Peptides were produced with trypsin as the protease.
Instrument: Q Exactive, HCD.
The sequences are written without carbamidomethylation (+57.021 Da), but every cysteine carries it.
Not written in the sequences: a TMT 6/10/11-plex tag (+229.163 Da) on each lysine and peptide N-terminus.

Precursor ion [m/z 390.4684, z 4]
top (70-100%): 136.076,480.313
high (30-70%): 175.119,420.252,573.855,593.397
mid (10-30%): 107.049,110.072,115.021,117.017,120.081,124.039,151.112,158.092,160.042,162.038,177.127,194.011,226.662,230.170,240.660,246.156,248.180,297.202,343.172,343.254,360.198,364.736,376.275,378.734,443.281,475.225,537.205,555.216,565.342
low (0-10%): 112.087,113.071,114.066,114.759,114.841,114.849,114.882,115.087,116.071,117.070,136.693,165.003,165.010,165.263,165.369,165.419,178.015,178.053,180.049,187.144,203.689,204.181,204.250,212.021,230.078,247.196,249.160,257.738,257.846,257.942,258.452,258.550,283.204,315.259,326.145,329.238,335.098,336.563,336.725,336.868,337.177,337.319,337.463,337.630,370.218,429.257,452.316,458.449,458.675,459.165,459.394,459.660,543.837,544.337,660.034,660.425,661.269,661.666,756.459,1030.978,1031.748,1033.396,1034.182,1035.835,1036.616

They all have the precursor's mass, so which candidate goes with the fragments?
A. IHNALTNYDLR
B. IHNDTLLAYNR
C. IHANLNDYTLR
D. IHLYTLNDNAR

IHLYTLNDNAR (D).

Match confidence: confident, 99%
Interpreted peaks:
- y1, 175.12
- y2, 246.16
- y3, 360.20
- y4, 475.23
- b1, 343.25
- b2, 480.31
- b2^2, 240.66
- b3, 593.40
- b3^2, 297.20
- b4, 756.46
- b4^2, 378.73
- b5^2, 429.26
- y1-NH3, 158.09
- y3-NH3, 343.17
- b5-H2O^2, 420.25
- a1, 315.26
- a2, 452.32
- ND internal, 230.08
- immonium H, 110.07
- immonium R-NH3, 112.09
- immonium Y, 136.08
- intact tag, 230.17